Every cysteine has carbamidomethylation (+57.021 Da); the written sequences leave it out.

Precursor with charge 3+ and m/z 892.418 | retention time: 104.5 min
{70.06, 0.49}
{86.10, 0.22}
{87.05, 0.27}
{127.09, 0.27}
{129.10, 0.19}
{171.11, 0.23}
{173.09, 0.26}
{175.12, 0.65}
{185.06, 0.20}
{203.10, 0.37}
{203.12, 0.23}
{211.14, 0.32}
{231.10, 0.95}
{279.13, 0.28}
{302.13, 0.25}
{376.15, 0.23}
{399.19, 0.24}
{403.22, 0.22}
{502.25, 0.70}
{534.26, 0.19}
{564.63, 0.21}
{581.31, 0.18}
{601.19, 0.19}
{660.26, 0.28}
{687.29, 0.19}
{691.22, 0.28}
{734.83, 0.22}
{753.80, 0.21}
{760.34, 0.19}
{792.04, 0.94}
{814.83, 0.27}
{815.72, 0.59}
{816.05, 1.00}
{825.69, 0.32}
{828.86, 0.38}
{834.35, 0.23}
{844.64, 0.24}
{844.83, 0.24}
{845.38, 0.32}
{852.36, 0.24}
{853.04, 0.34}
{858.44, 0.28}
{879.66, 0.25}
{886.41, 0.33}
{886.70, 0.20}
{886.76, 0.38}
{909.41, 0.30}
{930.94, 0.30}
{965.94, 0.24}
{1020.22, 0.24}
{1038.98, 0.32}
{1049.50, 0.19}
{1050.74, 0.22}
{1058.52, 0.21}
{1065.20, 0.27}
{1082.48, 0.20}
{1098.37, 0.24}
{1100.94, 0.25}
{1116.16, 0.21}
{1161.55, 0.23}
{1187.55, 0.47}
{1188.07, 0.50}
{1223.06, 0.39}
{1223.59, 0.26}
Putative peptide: TEAPLSFATTENAFVAEGWIPTER with a calcium ion in place of two protons (+37.947 Da) (unlocalised), low
Measured neutral mass: 2674.232 Da
What each peak is:
- 231.10: b2
- 792.04: y21³⁺
- 502.25: y4
- 175.12: y1
- 70.06: imm P
- 1187.55: y21²⁺
- 1223.06: y22²⁺
- 828.86: y14²⁺
- 203.10: a2
- 886.41: p-H2O³⁺
- 1038.98: y18²⁺
- 858.44: y7
- 302.13: b3
- 399.19: b4
- 86.10: imm L/I
- 1058.52: y9
- 1082.48: y19²⁺

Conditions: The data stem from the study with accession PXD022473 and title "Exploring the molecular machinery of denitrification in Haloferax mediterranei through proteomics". Sample species: Haloferax mediterranei ATCC 33500. Experimental condition: strain: R-4 (ATCC 33500); material: membrane fraction (detergent micelles); genotype: wild type; treatment: anaerobic with 50 mM nitrate (denitrifying); time: 6 days anaerobic incubation; medium: 20% salt water with 0.5% yeast extract; extract: Triton X-100 solubilised membrane proteins; method: reversed-phase peptide LC, positive ESI QTOF, Auto MS/MS. Digest: trypsin. Fragment ions were generated by CID.